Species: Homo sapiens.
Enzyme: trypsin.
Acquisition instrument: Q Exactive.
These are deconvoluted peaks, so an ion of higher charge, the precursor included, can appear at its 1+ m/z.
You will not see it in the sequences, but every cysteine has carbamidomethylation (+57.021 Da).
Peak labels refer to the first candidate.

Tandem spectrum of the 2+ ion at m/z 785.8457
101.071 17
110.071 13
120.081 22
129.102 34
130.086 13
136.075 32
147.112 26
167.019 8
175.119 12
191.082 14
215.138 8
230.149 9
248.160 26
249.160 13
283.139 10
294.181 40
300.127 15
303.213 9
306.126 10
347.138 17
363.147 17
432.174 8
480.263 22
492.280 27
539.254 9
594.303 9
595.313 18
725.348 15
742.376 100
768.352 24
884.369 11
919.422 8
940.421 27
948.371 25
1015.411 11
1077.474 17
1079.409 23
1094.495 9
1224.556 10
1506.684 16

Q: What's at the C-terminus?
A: Lysine (K)

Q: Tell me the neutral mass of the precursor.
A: 1569.677 Da, from (m/z − 1.00728) × 2.

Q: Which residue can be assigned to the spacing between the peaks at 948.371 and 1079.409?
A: The match is methionine (M): gap 131.038, residue mass 131.040.

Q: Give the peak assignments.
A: 129.102 [y1-H2O]; 940.421 [y8]; 492.280 [y4]; 147.112 [y1]; 248.160 [y2]; 948.371 [b8]; 1079.409 [b9]; 120.081 [immonium F]; 101.071 [immonium Q]; 347.138 [b3]; 1077.474 [y9]; 191.082 [a2]; 130.086 [y1-NH3]; 110.071 [immonium H]; 1015.411 [b9-CH4SO]; 884.369 [b8-CH4SO]; 283.139 [b3-CH4SO]; 1224.556 [y10]; 230.149 [y2-H2O]

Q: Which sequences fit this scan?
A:
#1 M[Oxidation]AQFHGMEMPFTK (0.99)

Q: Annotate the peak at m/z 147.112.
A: What appears at m/z 147.112 is y1, namely the last residue (K), charge 1+.

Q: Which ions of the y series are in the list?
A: y1, y2, y4, y8, y9 and y10.